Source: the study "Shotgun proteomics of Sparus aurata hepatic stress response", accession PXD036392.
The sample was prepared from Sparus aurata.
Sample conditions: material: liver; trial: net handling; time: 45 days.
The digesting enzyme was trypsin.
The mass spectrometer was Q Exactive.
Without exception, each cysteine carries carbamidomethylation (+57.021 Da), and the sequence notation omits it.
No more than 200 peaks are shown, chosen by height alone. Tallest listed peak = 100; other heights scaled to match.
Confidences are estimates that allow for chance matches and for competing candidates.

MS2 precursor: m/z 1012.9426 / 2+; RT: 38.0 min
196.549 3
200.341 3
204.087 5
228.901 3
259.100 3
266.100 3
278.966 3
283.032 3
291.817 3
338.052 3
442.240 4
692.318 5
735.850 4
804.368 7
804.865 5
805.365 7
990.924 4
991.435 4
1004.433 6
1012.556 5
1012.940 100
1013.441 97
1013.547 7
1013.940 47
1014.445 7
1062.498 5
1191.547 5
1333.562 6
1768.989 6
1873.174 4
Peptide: TSNDRMEEAAVECSGNVR
Estimated confidence: 0.60
Alternatives: none
Measured neutral mass: 2023.871 Da
Labelled peaks: y6 692.318; y14^2 804.368; y14^2 13C 804.865; y14^2 13C2 805.365; p-NH3^2 1004.433; p^2 1012.940; p^2 13C 1013.441; p^2 13C2 1013.940; p^2 13C3 1014.445; y10 1062.498; y11 1191.547; b12 1333.562